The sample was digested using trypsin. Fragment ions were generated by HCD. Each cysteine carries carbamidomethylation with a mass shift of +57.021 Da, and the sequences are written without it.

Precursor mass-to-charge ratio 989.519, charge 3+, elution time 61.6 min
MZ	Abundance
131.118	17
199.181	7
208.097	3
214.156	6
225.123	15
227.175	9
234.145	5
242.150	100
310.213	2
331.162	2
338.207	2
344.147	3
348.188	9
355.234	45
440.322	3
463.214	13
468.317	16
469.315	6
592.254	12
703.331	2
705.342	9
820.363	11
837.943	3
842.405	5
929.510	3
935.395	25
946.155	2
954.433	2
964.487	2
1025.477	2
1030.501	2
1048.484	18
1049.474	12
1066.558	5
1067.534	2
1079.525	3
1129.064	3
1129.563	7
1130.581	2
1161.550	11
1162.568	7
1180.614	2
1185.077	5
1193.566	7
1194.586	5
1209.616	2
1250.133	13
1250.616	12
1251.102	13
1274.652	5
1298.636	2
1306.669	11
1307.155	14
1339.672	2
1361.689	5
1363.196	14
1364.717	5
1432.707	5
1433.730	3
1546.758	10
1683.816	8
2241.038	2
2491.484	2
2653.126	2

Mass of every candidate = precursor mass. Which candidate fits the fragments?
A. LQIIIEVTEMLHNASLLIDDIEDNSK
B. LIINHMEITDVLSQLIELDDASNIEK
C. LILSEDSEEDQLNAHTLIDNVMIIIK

A

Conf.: 99%
Labelled peaks:
199.18,II-CO internal
214.16,a(2)
225.12,b(2)-NH3
227.18,II internal
234.15,y(2)
242.15,b(2)
331.16,y(3)-NH3
338.21,b(3)-NH3
344.15,IDD internal
348.19,y(3)
355.23,b(3)
440.32,a(4)
463.21,y(4)
468.32,b(4)
592.25,y(5)
705.34,y(6)
820.36,y(7)
837.94,b(15)-H2O^2
842.41,y(15)^2
935.40,y(8)
964.49,y(17)^2
1048.48,y(9)
1079.53,y(19)^2
1129.06,y(20)^2
1129.56,y(20)^2 13C
1161.55,y(10)
1185.08,y(21)-NH3^2
1193.57,y(21)^2
1250.13,y(22)^2
1274.65,y(11)
1306.67,y(23)^2
1361.69,y(12)
1363.20,y(24)^2
1432.71,y(13)
1546.76,y(14)
1683.82,y(15)